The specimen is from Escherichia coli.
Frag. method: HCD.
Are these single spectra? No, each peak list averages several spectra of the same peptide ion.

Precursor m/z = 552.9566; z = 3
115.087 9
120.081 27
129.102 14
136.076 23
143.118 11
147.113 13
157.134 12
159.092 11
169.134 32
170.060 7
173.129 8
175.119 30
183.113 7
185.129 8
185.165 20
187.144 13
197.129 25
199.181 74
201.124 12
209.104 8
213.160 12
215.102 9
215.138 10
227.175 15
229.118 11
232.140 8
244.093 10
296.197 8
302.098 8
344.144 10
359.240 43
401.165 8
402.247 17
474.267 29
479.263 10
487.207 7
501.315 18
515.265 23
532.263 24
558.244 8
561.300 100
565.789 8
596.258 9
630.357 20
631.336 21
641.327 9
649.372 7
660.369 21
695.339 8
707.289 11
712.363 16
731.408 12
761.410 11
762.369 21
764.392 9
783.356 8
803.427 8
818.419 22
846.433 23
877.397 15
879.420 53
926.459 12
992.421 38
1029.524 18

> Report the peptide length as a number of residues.
Number of residues: 16.

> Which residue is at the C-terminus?
R = arginine.

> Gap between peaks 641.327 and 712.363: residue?
A difference of 71.036 is observed; it matches alanine (A), residue mass 71.037.

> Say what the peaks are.
561.30 y5, 359.24 y3, 175.12 y1, 474.27 y4, 846.43 y8, 660.37 y6, 185.17 a2, 712.36 b7, 926.46 b9, 213.16 b2, 731.41 y7, 641.33 b6, 695.34 b7-NH3

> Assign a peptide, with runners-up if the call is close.
VIGQNEAVDAVSN(+0.98)AIR (confidence 99%)